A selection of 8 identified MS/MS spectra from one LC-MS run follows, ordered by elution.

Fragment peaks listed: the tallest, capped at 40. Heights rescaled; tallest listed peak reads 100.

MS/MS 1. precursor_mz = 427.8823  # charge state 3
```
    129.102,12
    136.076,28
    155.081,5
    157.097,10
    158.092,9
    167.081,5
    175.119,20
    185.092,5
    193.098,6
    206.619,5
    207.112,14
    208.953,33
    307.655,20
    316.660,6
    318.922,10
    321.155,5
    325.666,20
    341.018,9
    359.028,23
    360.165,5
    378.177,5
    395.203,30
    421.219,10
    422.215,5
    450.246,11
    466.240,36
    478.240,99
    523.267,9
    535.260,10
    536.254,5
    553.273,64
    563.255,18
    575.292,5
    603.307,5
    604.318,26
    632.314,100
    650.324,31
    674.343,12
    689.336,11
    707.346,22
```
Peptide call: RTYGPGPSAGYR - almost certain, 99%
Modifications: none
Formula: C56H84N18O17
Intensity explained: 78%
Bond coverage: 8 of 11
Fragment assignments: 136.076 is immonium Y | 155.081 is GP internal | 157.097 is PS-CO internal | 158.092 is y1-NH3 | 167.081 is PS-H2O internal | 175.119 is y1 | 185.092 is PS internal | 307.655 is b6-H2O^2+ | 316.660 is b6^2+ | 321.155 is y2-NH3 | 325.666 is y6^2+ | 378.177 is y3-NH3 | 395.203 is y3 | 421.219 is b3 | 450.246 is a4 | 466.240 is y4 | 478.240 is b4 | 535.260 is y5-H2O | 553.273 is y5 | 575.292 is b5 | 604.318 is a6 | 632.314 is b6 | 650.324 is y6 | 689.336 is y7-H2O | 707.346 is y7

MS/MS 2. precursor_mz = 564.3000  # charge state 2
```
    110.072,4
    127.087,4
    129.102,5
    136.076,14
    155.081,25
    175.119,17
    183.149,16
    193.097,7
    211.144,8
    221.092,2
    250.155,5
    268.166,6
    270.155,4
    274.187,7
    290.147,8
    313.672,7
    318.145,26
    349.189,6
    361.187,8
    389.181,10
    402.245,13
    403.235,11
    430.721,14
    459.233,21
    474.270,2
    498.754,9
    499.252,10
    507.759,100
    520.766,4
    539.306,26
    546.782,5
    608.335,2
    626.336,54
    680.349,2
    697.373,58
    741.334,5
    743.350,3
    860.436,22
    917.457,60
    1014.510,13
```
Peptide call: LPGYASHQVGV - highly likely, 90%
Modifications: none
Formula: C51H78N14O15
Intensity explained: 76%
Bond coverage: 7 of 10
Fragment assignments: 110.072 is immonium H | 136.076 is immonium Y | 183.149 is a2 | 211.144 is b2 | 250.155 is b3-H2O | 268.166 is b3 | 270.155 is y5^2+ | 313.672 is y6^2+ | 349.189 is y7^2+ | 402.245 is y4 | 430.721 is y8^2+ | 459.233 is y9^2+ | 498.754 is y10-H2O^2+ | 499.252 is y10-NH3^2+ | 507.759 is y10^2+ | 539.306 is y5 | 626.336 is y6 | 680.349 is y7-NH3 | 697.373 is y7 | 860.436 is y8 | 917.457 is y9 | 1014.510 is y10

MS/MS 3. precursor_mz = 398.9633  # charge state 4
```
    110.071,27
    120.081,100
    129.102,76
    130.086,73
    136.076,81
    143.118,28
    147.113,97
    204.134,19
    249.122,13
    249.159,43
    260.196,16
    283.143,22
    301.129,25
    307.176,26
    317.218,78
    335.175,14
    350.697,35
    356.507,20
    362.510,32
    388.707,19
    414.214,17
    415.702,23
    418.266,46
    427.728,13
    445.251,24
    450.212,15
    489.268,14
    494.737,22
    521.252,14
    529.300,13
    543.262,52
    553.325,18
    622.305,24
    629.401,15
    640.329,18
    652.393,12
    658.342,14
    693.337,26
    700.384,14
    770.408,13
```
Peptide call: [Acetyl]-VPRLPASHATWMGK - almost certain, 99%
Modifications: acetylation on the N-terminus
Formula: C72H113N21O18S
Intensity explained: 41%
Bond coverage: 9 of 13
Fragment assignments: 110.071 is immonium H | 129.102 is y1-H2O | 130.086 is y1-NH3 | 147.113 is y1 | 204.134 is y2 | 335.175 is y3 | 362.510 is y10^3+ | 415.702 is y7^2+ | 450.212 is y8-H2O^2+ | 494.737 is y9^2+ | 521.252 is y4 | 543.262 is y10^2+ | 622.305 is y5 | 693.337 is y6

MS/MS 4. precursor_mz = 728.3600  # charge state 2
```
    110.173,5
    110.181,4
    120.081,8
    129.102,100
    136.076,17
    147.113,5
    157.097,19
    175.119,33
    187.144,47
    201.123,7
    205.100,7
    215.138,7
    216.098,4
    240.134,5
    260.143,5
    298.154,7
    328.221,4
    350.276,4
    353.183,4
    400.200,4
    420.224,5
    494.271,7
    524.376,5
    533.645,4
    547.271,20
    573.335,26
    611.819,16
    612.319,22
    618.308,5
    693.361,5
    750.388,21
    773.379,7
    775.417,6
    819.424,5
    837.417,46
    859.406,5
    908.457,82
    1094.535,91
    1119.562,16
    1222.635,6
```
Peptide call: [Acetyl]-YRWASGAQGYVR - almost certain, 99%
Modifications: acetylation on the N-terminus
Formula: C66H94N20O18
Intensity explained: 45%
Bond coverage: 7 of 11
Fragment assignments: 136.076 is immonium Y | 175.119 is y1 | 216.098 is ASG internal | 420.224 is y3-NH3 | 494.271 is y4 | 693.361 is y6 | 750.388 is y7 | 837.417 is y8 | 908.457 is y9 | 1094.535 is y10

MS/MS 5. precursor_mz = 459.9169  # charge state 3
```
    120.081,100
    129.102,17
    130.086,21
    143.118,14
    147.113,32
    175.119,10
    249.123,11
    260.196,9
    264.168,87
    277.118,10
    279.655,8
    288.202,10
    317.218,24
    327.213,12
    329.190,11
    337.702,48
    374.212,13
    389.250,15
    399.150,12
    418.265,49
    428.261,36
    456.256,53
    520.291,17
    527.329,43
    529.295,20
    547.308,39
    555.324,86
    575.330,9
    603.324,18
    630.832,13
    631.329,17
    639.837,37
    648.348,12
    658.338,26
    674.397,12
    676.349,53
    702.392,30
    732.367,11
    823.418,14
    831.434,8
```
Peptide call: AVREVFEETGIK - almost certain, 99%
Modifications: none
Formula: C61H100N16O20
Intensity explained: 68%
Bond coverage: 9 of 11
Fragment assignments: 120.081 is immonium F | 129.102 is y1-H2O | 130.086 is y1-NH3 | 143.118 is a2 | 147.113 is y1 | 249.123 is FE-CO internal | 260.196 is y2 | 277.118 is FE internal | 317.218 is y3 | 327.213 is b3 | 418.265 is y4 | 428.261 is a4 | 456.256 is b4 | 527.329 is a5 | 529.295 is y5-H2O | 547.308 is y5 | 555.324 is b5 | 658.338 is y6-H2O | 674.397 is a6 | 676.349 is y6 | 702.392 is b6 | 823.418 is y7 | 831.434 is b7

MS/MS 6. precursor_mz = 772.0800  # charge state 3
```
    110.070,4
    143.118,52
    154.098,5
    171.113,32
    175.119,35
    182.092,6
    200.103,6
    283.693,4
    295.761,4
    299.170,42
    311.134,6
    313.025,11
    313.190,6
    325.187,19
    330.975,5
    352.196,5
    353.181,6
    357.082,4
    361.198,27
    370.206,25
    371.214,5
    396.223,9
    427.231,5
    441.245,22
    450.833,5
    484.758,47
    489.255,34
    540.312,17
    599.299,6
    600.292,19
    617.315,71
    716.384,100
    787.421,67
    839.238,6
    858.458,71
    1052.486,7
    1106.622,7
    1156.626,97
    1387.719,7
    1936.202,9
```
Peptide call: [Acetyl]-DRLDAAAFQKGLQAAVQQWR - highly likely, 90%
Modifications: acetylation on the N-terminus
Formula: C102H160N32O30
Intensity explained: 76%
Bond coverage: 9 of 19
Fragment assignments: 143.118 is GL-CO internal | 171.113 is GL internal | 175.119 is y1 | 200.103 is QA internal | 299.170 is GLQ internal | 313.190 is LQA internal | 361.198 is y2 | 370.206 is GLQA internal | 427.231 is b3 | 489.255 is y3 | 599.299 is b11-H2O^2+ | 600.292 is y4-NH3 | 617.315 is y4 | 716.384 is y5 | 787.421 is y6 | 858.458 is y7 | 1156.626 is y10

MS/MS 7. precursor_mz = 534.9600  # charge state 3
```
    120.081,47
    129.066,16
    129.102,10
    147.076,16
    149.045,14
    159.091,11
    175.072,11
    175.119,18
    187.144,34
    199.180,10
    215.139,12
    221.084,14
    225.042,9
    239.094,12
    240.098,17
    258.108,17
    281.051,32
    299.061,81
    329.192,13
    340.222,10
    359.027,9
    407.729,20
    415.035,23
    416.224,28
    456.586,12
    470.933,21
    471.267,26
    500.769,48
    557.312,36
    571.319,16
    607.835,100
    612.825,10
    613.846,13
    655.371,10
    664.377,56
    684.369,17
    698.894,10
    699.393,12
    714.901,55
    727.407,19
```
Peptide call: SSTLTLWLREGPSR - almost certain, 99%
Modifications: none
Formula: C70H115N21O22
Intensity explained: 50%
Bond coverage: 8 of 13
Fragment assignments: 147.076 is a2 | 159.091 is immonium W | 175.072 is b2 | 175.119 is y1 | 187.144 is TL-CO internal | 215.139 is TL internal | 258.108 is b3-H2O | 407.729 is y7^2+ | 416.224 is y4 | 500.769 is y8^2+ | 557.312 is y9^2+ | 607.835 is y10^2+ | 655.371 is y11-H2O^2+ | 664.377 is y11^2+ | 714.901 is y12^2+

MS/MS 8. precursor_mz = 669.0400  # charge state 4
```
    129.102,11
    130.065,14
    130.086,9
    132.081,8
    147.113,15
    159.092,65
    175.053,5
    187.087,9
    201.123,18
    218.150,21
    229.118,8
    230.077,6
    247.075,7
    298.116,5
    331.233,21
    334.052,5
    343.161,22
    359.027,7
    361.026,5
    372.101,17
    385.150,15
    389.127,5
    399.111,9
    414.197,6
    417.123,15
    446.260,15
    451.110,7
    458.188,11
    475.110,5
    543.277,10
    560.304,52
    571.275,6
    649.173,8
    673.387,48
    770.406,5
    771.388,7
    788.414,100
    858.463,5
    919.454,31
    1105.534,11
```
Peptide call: [Acetyl]-NFC[Carbamidomethyl]QEEC[Carbamidomethyl]LRC[Carbamidomethyl]EWMDLNDLAK - highly likely, 90%
Modifications: acetylation on the N-terminus, carbamidomethylation on C3, carbamidomethylation on C7 and carbamidomethylation on C10
Formula: C111H169N31O38S4
Intensity explained: 77%
Bond coverage: 9 of 19
Fragment assignments: 129.102 is y1-H2O | 130.086 is y1-NH3 | 147.113 is y1 | 159.092 is immonium W | 201.123 is y2-NH3 | 218.150 is y2 | 229.118 is DL internal | 230.077 is ND internal | 247.075 is MD internal | 331.233 is y3 | 343.161 is DLN internal | 414.197 is NDLA internal | 446.260 is y4 | 458.188 is DLND internal | 543.277 is y5-NH3 | 560.304 is y5 | 673.387 is y6 | 770.406 is y7-H2O | 771.388 is y7-NH3 | 788.414 is y7 | 919.454 is y8 | 1105.534 is y9

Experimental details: organism=Homo sapiens. The data were collected using HCD fragmentation.